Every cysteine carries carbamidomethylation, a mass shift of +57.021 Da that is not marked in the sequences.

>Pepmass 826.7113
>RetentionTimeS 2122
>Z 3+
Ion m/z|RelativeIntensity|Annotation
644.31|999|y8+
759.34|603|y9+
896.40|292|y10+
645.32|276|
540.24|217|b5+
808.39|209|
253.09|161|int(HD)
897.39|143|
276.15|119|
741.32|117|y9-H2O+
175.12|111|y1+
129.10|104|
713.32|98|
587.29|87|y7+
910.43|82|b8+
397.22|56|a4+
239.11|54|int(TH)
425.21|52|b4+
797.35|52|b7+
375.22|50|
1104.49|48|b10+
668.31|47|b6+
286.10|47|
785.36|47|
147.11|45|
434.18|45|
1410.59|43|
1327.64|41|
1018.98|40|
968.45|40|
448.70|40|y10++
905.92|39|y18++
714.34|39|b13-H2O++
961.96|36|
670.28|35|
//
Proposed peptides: {"VSTHDQELGHLNNHHN[Deamidated]GGPGGSGR": "probable"}
Elemental formula: C100H152N38O37
Monoisotopic mass: 2477.1181 Da
Mass error: -2.4 ppm
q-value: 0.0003
Neutral mass: 2477.112 Da
Residues the ladder does not order: V1-H4, G9-H10, L11-H14, G18-G23

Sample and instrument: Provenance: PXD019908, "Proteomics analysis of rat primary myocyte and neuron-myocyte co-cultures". Species of origin: Rattus norvegicus. Digestion enzyme: trypsin. The instrument was Q Exactive.